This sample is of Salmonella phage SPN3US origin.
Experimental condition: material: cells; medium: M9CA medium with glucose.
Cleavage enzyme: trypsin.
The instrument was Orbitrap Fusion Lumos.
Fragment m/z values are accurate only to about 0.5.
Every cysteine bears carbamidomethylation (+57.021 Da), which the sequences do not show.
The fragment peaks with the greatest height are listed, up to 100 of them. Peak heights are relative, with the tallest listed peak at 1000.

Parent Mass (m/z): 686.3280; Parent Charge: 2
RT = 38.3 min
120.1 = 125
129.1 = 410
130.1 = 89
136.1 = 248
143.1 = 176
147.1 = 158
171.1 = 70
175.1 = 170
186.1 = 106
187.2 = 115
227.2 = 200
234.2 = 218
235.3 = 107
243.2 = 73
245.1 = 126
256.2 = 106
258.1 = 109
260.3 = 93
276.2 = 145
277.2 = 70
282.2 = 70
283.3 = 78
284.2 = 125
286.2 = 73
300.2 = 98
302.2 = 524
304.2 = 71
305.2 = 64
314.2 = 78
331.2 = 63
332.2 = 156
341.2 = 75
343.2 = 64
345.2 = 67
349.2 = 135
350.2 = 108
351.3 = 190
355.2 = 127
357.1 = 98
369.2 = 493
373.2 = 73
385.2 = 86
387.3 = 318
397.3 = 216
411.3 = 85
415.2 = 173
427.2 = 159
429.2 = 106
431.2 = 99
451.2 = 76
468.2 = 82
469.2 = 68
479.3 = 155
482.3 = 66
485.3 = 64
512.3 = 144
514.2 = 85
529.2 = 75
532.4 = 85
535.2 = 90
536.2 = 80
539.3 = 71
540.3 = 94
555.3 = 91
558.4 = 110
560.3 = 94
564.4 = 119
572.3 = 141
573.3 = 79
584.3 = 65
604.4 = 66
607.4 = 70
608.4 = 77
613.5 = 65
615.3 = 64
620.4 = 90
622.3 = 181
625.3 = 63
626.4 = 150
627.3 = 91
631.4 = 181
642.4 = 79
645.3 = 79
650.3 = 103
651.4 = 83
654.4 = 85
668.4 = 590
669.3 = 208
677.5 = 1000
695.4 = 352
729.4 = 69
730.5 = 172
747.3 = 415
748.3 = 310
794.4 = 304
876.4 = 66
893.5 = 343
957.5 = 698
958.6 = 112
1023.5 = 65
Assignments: 147.1 -> y1 +K | 332.2 -> y3 +GK | 608.4 -> y5 +M(ox)E | 695.4 -> y6 +S | 794.4 -> y7 +V | 957.5 -> y8 +Y | 479.3 -> y8(2+) | 564.4 -> y10(2+) +GI | 245.1 -> b2 +ED | 302.2 -> b3 +G | 415.2 -> b4 +I | 129.1 -> y1-18 | 314.2 -> y3-18 | 227.2 -> b2-18 | 397.3 -> b4-18 | 560.3 -> b5-18 | 893.5 -> b8-18 | 677.5 -> prec-18(2+) | 136.1 -> Y immonium | 958.6 -> y8 isotope
Top candidate: EDGIYVSM(ox)EGKK
Estimated confidence: 99%
Calculated monoisotopic mass: 1370.6388 Da; Mass error: +1.9 ppm; Share of listed intensity explained: 37%; Backbone bonds with an ion: 8 of 11; Precursor neutral mass: 1370.641 Da; Order not fixed by the main ion series: E1-D2, M8-E9, G10-K11